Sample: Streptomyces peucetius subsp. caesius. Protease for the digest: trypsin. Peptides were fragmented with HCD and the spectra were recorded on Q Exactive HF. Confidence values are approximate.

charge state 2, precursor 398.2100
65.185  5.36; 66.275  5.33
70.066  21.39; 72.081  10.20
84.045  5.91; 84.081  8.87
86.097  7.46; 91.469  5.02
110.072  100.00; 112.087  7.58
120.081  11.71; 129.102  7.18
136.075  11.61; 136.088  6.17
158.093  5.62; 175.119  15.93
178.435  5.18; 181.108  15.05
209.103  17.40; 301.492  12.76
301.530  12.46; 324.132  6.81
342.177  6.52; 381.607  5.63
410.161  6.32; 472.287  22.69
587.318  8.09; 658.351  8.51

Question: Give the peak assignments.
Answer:
175.119	y1 +R
472.287	y4 +LPS
587.318	y5 +D
658.351	y6 +A
209.103	b2 +HA
324.132	b3 +D
158.093	y1-NH3
342.177	y3-NH3
181.108	a2
70.066	imm. P
86.097	imm. L/I
110.072	imm. H
112.087	imm. R-NH3

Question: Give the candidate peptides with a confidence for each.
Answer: HADLPSR - good

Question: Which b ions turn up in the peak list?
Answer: b2 and b3.

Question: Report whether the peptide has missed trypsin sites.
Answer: None were missed.

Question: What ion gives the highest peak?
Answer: m/z 110.072: imm. H, the immonium ion of histidine.